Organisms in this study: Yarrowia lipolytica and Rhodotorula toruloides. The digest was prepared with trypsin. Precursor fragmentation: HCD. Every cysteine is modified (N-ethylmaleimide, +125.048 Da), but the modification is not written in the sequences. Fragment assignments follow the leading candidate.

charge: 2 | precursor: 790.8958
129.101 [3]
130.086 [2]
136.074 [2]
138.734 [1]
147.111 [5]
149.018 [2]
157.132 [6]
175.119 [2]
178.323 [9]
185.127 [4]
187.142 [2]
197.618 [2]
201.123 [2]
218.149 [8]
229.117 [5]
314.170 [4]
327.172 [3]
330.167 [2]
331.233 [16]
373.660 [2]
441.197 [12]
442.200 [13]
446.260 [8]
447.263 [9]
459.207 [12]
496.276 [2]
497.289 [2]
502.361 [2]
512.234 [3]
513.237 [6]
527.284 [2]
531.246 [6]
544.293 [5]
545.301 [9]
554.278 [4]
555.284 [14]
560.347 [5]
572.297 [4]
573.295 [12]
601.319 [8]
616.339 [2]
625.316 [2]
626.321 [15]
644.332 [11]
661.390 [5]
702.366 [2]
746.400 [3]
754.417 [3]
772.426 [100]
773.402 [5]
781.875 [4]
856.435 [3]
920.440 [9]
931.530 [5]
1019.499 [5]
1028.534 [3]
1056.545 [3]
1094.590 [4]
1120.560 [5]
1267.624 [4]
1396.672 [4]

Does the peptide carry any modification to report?
Yes, as follows: oxidation on M7.

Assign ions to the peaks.
y1 = 147.111, y5 = 601.319, y6 = 702.366, y7 = 773.402, y8 = 920.440, y9 = 1019.499, y10 = 1120.560, y11 = 1267.624, y12 = 1396.672, b2 = 185.127, b3 = 314.170, y1-H2O = 129.101, y1-NH3 = 130.086, y8-CH4SO = 856.435, y11-H2O++ = 625.316, a2 = 157.132

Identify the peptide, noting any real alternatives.
#1 AIEFTVM(ox)ATPEDLK: almost certain

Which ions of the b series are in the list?
b2 and b3.

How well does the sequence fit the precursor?
By calculation the m/z is 790.8975, which means an error of -2.1 ppm.